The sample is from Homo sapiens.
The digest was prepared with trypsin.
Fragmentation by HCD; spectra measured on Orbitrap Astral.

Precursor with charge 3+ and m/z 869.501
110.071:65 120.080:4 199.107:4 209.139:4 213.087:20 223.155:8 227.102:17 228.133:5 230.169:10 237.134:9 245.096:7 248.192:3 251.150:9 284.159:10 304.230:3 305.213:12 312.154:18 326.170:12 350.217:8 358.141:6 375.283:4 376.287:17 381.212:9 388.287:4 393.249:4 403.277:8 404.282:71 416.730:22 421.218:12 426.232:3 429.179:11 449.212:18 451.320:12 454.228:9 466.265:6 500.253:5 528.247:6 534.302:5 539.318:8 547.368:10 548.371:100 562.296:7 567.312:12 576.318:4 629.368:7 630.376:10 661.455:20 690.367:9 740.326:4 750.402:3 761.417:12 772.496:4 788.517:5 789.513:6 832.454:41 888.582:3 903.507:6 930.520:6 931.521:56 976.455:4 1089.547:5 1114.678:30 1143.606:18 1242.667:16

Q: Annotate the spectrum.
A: Imm-H 110.07; int(PE-CO) 199.11; int(VH-CO) 209.14; int(PD) 213.09; int(HL-CO) 223.16; int(PE) 227.10; int(VQ) 228.13; int(VH) 237.13; int(HL) 251.15; cleaved tag 305.21; int(VPD) 312.15; int(PEV) 326.17; int(VHL) 350.22; int(PEM) 358.14; a1 376.29; b1 404.28; int(PEMA) 429.18; int(PDVH) 449.21; y1 451.32; int(PEVQ) 454.23; int(PEMAV) 528.25; y2 548.37; int(PDVHL) 562.30; int(PEVQL) 567.31; b3 630.38; y3 661.46; b10 2+ 690.37; b4 761.42; y4 789.51; b5 832.45; y5 888.58; b6 931.52; y7 1114.68; b8 1143.61; b9 1242.67

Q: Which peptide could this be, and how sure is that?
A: [TMTpro]-VPEMAVPDVHLPEVQLPK[TMTpro] [99%]